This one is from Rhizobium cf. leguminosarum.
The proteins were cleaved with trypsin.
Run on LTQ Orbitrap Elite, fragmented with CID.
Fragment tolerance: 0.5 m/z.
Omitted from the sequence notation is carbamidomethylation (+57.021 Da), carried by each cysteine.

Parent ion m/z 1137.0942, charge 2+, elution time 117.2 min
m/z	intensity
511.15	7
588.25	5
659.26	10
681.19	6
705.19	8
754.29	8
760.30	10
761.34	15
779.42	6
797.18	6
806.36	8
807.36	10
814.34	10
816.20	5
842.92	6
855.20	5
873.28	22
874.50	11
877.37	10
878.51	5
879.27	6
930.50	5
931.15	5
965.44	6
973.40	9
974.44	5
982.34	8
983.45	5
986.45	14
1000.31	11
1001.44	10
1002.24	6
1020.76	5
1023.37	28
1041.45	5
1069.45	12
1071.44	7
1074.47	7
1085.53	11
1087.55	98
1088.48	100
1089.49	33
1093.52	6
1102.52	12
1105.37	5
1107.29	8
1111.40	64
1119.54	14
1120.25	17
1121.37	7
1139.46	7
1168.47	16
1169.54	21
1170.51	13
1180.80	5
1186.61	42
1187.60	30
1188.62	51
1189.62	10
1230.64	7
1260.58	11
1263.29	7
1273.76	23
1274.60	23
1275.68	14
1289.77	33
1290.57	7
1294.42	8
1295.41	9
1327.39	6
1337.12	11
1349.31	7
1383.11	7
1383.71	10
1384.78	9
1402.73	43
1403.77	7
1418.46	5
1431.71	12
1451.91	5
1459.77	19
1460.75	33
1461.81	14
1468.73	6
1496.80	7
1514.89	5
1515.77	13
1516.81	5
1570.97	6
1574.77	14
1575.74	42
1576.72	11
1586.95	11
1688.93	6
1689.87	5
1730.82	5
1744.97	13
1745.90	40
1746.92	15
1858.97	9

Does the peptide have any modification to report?
No modifications to list.

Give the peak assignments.
588.25,y5
659.26,y6 +A
806.36,y7 +F
877.37,y8 +A
1186.61,y11 +VPL
1273.76,y12 +S
1459.77,y13 +W
1574.77,y14 +D
1744.97,y16 +GL
873.28,y16^2
814.34,b9
1000.31,b10 +W
511.15,b6-H2O
681.19,b8-H2O
982.34,b10-H2O
1069.45,b11-H2O
1168.47,b12-H2O
1087.55,y10 or b11
1169.54,y11-NH3 or b12-NH3
878.51,y8 isotope
983.45,b10-H2O isotope
1187.60,y11 isotope

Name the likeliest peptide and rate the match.
TGADAIGLDWSVPLAFAAELQK, 0.99

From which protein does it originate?
Uroporphyrinogen decarboxylase (hemE, A0A179BS31, Rhizobium leguminosarum), residues 258 to 279; the same sequence is also encoded elsewhere (other genes: 1).

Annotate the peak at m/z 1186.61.
m/z 1186.61 represents y11, namely the last 11 residues (VPLAFAAELQK), charge 1+.

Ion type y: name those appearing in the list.
y5, y6, y7, y8, y11, y12, y13, y14 and y16.

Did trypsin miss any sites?
Zero missed sites.